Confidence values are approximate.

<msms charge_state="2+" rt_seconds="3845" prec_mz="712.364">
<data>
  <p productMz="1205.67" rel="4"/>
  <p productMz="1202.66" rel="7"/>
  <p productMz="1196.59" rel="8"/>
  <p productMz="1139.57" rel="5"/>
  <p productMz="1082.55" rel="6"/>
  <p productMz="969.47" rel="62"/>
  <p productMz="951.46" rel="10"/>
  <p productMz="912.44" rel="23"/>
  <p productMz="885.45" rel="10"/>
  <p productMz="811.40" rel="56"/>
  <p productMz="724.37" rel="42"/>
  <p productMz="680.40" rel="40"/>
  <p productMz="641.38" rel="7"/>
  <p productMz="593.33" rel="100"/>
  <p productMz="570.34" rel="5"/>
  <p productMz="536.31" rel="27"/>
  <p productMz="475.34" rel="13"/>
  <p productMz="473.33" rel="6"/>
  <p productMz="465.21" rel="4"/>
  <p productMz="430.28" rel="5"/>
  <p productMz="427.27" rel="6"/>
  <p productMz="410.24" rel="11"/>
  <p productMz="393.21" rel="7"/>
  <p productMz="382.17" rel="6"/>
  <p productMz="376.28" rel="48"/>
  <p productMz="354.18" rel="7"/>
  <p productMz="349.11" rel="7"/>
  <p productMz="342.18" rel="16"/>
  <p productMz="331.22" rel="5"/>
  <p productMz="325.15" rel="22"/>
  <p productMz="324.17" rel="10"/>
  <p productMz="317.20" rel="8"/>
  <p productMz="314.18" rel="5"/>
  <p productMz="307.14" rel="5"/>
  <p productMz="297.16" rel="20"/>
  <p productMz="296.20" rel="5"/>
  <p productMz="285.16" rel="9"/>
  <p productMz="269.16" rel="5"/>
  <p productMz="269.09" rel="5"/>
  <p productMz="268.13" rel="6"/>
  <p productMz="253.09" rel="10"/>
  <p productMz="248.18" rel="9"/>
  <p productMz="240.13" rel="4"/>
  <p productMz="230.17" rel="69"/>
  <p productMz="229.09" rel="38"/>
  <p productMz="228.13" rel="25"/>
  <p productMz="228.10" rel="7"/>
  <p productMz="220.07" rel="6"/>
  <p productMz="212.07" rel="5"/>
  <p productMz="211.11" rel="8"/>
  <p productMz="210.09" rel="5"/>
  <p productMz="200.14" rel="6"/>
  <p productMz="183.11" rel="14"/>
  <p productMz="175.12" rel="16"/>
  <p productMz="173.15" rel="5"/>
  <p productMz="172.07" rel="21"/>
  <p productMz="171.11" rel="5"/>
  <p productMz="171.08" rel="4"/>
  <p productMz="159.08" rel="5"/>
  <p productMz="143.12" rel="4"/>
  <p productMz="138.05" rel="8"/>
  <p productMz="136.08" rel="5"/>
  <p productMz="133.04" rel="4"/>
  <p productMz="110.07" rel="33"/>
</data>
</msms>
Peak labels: [(376.28, "y1+"), (536.31, "y2+"), (593.33, "y3+"), (724.37, "y4+"), (811.40, "y5+"), (912.44, "y6+"), (969.47, "y7+"), (1082.55, "y8+"), (1139.57, "y9+"), (1196.59, "y10+"), (228.13, "b2+"), (285.16, "b3+"), (342.18, "b4+"), (951.46, "y7-H2O+"), (211.11, "b2-NH3+"), (268.13, "b3-NH3+"), (324.17, "b4-H2O+"), (325.15, "b4-NH3+"), (200.14, "a2+"), (314.18, "a4+"), (143.12, "int(GL-CO)"), (159.08, "int(GT)"), (171.11, "int(GL)"), (172.07, "int(NG)"), (229.09, "int(NGG)"), (133.04, "immonium C(cam)"), (230.17, "intact tag")]
Candidate: LNGGLGTSMGC[Carbamidomethyl]K[TMT6plex] - secure
Modified residues: carbamidomethylation on C11 and a TMT 6/10/11-plex tag on K12
Molecular formula: C55[13C]4H103N16[15N]O19S2
Matched intensity: 66%
Cleavages seen: 10 of 11
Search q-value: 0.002
From protein: UTP--glucose-1-phosphate uridylyltransferase (Ugp2, Q91ZJ5)
Organism: Mus musculus
Precursor neutral mass: 1422.713 Da
Order not shown by the fragments: L1-N2

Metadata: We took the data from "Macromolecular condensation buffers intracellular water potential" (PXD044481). Biological source: Mus musculus. Experimental condition: material: primary lung fibroblasts; tmt channels: control, hypoosmotic, hyperosmotic, low temperature, high temperature (duplicates) mixed in one run. Protein cleavage by trypsin. The mass spectrometer used was Q Exactive, with HCD as the fragmentation method.